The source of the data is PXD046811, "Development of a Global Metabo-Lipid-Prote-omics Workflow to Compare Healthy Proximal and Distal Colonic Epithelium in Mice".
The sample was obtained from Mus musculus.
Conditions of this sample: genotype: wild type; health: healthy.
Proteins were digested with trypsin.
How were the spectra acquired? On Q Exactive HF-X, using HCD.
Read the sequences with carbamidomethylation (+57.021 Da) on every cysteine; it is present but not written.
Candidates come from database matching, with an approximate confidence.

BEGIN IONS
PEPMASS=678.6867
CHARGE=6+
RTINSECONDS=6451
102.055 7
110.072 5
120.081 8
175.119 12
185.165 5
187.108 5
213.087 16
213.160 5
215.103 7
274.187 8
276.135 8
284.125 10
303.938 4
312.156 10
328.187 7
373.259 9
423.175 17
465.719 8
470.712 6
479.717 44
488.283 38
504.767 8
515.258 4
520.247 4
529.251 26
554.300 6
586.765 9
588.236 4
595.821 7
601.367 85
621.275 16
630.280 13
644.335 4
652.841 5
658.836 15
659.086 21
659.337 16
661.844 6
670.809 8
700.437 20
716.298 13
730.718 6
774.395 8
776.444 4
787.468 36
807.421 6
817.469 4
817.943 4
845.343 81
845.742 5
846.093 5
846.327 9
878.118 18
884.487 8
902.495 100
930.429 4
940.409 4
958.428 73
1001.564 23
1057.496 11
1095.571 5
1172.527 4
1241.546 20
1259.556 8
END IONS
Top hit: FQQAPHSVLVTNIPDVMDAQELHDILEIHFQKPTR (prob. 90%)
Elemental formula: C182H284N50O54S; Theoretical neutral mass: 4066.0735 Da; Error: +0.8 ppm; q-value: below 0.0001; Source protein: Interferon-induced 35 kDa protein homolog (Ifi35, Q9D8C4); Protein positions: 226-260; Taxon: Mus musculus; Residues whose order the peaks leave open: F1-Q2, Q3-L9, T11-N12, P14-D15, D18-H29, F30-T34
Assigned peaks:
mz,ion
102.055,imm(E)
110.072,imm(H)
120.081,imm(F)
175.119,y1
276.135,b2
504.767,b9 2+
554.300,b10 2+
595.821,b11-H2O 2+
652.841,b12-H2O 2+
661.844,b12 2+
730.718,y18 3+
774.395,y19 3+
776.444,y6
807.421,y20 3+
878.118,y22 3+
1095.571,y18 2+